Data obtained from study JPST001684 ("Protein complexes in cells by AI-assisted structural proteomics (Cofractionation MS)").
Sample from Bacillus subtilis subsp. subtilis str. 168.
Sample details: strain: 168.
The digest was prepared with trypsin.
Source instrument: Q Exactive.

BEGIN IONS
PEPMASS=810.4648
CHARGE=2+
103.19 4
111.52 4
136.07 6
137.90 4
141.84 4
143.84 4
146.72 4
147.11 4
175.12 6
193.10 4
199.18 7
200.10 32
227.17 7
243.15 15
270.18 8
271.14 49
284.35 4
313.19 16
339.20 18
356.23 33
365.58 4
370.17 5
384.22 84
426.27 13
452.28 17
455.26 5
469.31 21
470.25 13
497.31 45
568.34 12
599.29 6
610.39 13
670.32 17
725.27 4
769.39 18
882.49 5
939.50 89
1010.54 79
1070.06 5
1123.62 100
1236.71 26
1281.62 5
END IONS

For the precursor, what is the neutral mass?
Subtract 1.00728 from the m/z and multiply the result by 2: 1618.915 Da.

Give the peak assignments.
y(1)	175.12
internal LI-CO	199.18
b(3)	200.10
internal LI	227.17
a(4)	243.15
internal GLV	270.18
b(4)	271.14
internal GAAL	313.19
a(5)	356.23
b(5)	384.22
a(6)	469.31
y(4)	470.25
b(6)	497.31
y(5)	599.29
b(7)	610.39
y(6)	670.32
y(7)	769.39
y(8)	882.49
y(9)	939.50
y(10)	1010.54
y(11)	1123.62
y(12)	1236.71

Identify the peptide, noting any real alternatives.
AGAALILAGLVAEGHTR [secure, 99%]

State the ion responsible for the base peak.
The peak at m/z 1123.62 is the ion y(11), which here means the last 11 residues (LAGLVAEGHTR), charge 1+.